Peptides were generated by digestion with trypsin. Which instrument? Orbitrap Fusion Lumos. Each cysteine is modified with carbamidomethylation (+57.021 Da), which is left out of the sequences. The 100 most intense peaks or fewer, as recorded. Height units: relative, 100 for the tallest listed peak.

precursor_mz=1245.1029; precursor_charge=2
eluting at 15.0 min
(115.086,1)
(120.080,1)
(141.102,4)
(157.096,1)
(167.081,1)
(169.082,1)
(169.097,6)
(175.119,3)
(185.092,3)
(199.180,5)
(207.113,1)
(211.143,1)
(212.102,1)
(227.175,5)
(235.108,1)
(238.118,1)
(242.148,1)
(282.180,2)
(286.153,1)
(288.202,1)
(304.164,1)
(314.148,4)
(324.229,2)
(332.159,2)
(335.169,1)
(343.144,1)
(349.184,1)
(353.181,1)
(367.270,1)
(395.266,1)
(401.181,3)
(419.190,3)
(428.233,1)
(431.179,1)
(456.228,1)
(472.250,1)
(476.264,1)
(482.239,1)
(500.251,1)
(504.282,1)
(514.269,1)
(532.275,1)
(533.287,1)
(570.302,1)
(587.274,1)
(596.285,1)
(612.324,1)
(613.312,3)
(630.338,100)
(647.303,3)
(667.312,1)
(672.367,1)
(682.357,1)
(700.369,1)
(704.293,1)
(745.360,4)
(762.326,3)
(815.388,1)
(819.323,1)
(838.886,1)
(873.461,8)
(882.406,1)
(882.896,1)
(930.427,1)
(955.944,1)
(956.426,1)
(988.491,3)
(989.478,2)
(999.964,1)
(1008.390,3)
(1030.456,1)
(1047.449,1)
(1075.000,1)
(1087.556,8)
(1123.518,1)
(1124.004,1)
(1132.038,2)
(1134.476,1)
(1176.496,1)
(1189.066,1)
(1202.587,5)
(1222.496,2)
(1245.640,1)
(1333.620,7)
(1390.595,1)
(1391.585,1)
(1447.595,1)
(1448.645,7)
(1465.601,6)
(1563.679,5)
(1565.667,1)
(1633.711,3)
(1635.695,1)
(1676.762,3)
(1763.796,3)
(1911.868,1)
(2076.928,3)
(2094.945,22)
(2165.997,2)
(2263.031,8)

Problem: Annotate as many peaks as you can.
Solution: 175.119 = y1 +R, 288.202 = y2 +L, 476.264 = y4 +GM, 533.287 = y5 +G, 630.338 = y6 +P, 745.360 = y7 +D, 873.461 = y8 +K, 988.491 = y9 +D, 1087.556 = y10 +V, 1202.587 = y11 +D, 1333.620 = y12 +M, 667.312 = y12 2+, 1448.645 = y13 +D, 1563.679 = y14 +D, 1676.762 = y15 +L, 838.886 = y15 2+, 1763.796 = y16 +S, 882.406 = y16 2+, 955.944 = y17 2+ +F, 2094.945 = y19 +PS, 2165.997 = y20 +A, 2263.031 = y21 +P, 1132.038 = y21 2+, 227.175 = b2 +LL, 324.229 = b3 +P, 395.266 = b4 +A, 930.427 = b17 2+, 613.312 = y6-NH3, 2076.928 = y19-H2O, 1123.518 = y21-NH3 2+, 199.180 = a2, 367.270 = a4, 141.102 = internal-PA-CO, 157.096 = internal-PS-CO, 167.081 = internal-PS-H2O, 169.097 = internal-PA, 185.092 = internal-PS, 207.113 = internal-SF-CO, 211.143 = internal-LP, 212.102 = internal-PGG, 235.108 = internal-SF, 282.180 = internal-LPA, 314.148 = internal-PSF-H2O, 332.159 = internal-PSF, 343.144 = internal-PGGM, 353.181 = internal-PAPS, 419.190 = internal-PSFS, 431.179 = internal-SLDD, 456.228 = internal-PGGML, 500.251 = internal-PAPSF, 532.275 = internal-PSFSL, 647.303 = internal-PSFSLD, 120.080 = Imm-F

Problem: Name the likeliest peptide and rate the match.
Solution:
1. LLPAPSFSLDDMDVDKDPGGMLR, 0.99